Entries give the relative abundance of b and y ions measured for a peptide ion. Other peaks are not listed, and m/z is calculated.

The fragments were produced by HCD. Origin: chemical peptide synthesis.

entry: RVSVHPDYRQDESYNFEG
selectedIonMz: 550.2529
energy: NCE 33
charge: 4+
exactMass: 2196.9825
205.0819 -> I=0.07 y2
290.1717 -> I=0.20 b5²⁺
396.2116 -> I=0.09 b7²⁺
442.2773 -> I=0.20 b4
451.8935 -> I=0.13 b11³⁺
494.9077 -> I=0.24 b12³⁺
523.9183 -> I=0.90 b13³⁺
578.2728 -> I=0.23 b14³⁺
579.3362 -> I=0.51 b5
616.2871 -> I=1.00 b15³⁺
665.3099 -> I=0.05 b16³⁺
677.3365 -> I=0.28 b11²⁺
741.8578 -> I=0.18 b12²⁺
785.3738 -> I=0.75 b13²⁺
791.4158 -> I=0.24 b7
866.9055 -> I=0.58 b14²⁺
923.9270 -> I=0.96 b15²⁺

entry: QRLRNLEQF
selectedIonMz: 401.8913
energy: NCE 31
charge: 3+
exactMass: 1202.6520
166.0863 -> I=0.53 y1
277.6797 -> I=0.14 b4²⁺
285.1670 -> I=0.07 b2
334.7012 -> I=0.55 b5²⁺
391.2432 -> I=0.52 b6²⁺
455.7645 -> I=1.00 b7²⁺
519.7938 -> I=0.24 b8²⁺

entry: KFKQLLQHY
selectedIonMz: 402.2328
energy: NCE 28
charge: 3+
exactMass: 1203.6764
182.0812 -> I=0.59 y1
202.6364 -> I=0.02 b3²⁺
266.6657 -> I=0.02 b4²⁺
276.1707 -> I=0.43 b2
280.6450 -> I=0.09 y4²⁺
319.1401 -> I=0.99 y2
323.2078 -> I=0.10 b5²⁺
337.1870 -> I=0.04 y5²⁺
379.7498 -> I=0.05 b6²⁺
404.2656 -> I=0.09 b3
447.1987 -> I=0.39 y3
465.2638 -> I=0.26 y7²⁺
512.3085 -> I=0.26 b8²⁺
532.3242 -> I=0.09 b4
538.7980 -> I=1.00 y8²⁺
560.2827 -> I=0.88 y4
645.4083 -> I=0.11 b5
673.3668 -> I=0.51 y5
801.4254 -> I=0.31 y6
886.5509 -> I=0.06 b7
929.5203 -> I=0.03 y7

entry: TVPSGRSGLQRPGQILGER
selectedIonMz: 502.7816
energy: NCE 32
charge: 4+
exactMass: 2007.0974
175.1190 -> I=0.02 y1
201.1234 -> I=0.06 b2
361.1830 -> I=0.01 y3
474.2671 -> I=0.01 y4
541.9728 -> I=0.02 y15³⁺
570.9835 -> I=0.14 y16³⁺
577.3254 -> I=0.01 y10²⁺
598.3307 -> I=0.02 b6
603.3344 -> I=1.00 y17³⁺
636.3572 -> I=0.01 y18³⁺
662.3782 -> I=0.01 y12²⁺
705.8942 -> I=0.01 y13²⁺
869.4839 -> I=0.01 y8

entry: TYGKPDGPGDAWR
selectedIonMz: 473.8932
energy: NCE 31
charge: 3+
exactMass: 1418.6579
175.1190 -> I=0.13 y1
265.1183 -> I=0.09 b2
322.1397 -> I=0.02 b3
351.1719 -> I=0.16 y6²⁺
361.1983 -> I=0.07 y2
379.6826 -> I=0.04 y7²⁺
408.6980 -> I=0.01 b8²⁺
432.2354 -> I=0.35 y3
437.2087 -> I=0.01 b9²⁺
450.2347 -> I=0.01 b4
485.7225 -> I=0.99 y9²⁺
530.2407 -> I=0.01 b11²⁺
547.2623 -> I=0.11 y4
549.7700 -> I=0.12 y10²⁺
578.2807 -> I=0.36 y11²⁺
604.2838 -> I=0.34 y5
659.8124 -> I=0.18 y12²⁺
662.3144 -> I=0.01 b6
701.3365 -> I=0.19 y6
719.3359 -> I=0.05 b7
758.3580 -> I=0.74 y7
873.3849 -> I=0.25 y8
970.4377 -> I=1.00 y9

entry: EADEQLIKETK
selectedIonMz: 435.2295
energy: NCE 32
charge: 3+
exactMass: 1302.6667
147.1128 -> I=0.37 y1
201.0870 -> I=0.02 b2
248.1605 -> I=1.00 y2
253.1527 -> I=0.13 y4²⁺
309.6947 -> I=0.18 y5²⁺
316.1139 -> I=0.05 b3
366.2367 -> I=0.18 y6²⁺
377.2031 -> I=0.39 y3
430.2660 -> I=0.15 y7²⁺
494.7873 -> I=0.21 y8²⁺
505.2980 -> I=0.93 y4
552.3008 -> I=0.79 y9²⁺
587.8193 -> I=0.10 y10²⁺
618.3821 -> I=0.75 y5
731.4662 -> I=0.61 y6
859.5247 -> I=0.12 y7

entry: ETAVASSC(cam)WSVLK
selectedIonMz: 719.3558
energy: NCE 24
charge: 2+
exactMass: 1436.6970
147.1128 -> I=0.19 y1
231.0975 -> I=1.00 b2
302.1347 -> I=0.12 b3
401.2031 -> I=0.16 b4
446.2973 -> I=0.10 y4
632.3766 -> I=0.09 y5
792.4073 -> I=0.10 y6
879.4393 -> I=0.23 y7
966.4713 -> I=0.47 y8
1037.5084 -> I=0.70 y9
1136.5769 -> I=0.19 y10

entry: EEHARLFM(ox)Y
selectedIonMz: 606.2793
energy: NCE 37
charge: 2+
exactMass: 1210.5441
182.0812 -> I=1.00 y1
259.0925 -> I=0.15 b2
312.1484 -> I=0.38 b5²⁺
329.1166 -> I=0.61 y2
368.6905 -> I=0.43 b6²⁺
396.1514 -> I=0.81 b3
442.2247 -> I=0.32 b7²⁺
467.1885 -> I=0.15 b4
476.1850 -> I=0.05 y3
477.2367 -> I=0.60 y7²⁺
515.7424 -> I=0.16 b8²⁺
541.7581 -> I=0.04 y8²⁺
623.2896 -> I=0.82 b5
736.3737 -> I=0.65 b6
745.3702 -> I=0.31 y5
816.4073 -> I=0.97 y6
883.4421 -> I=0.54 b7
953.4662 -> I=0.32 y7
1030.4774 -> I=0.05 b8
1082.5088 -> I=0.03 y8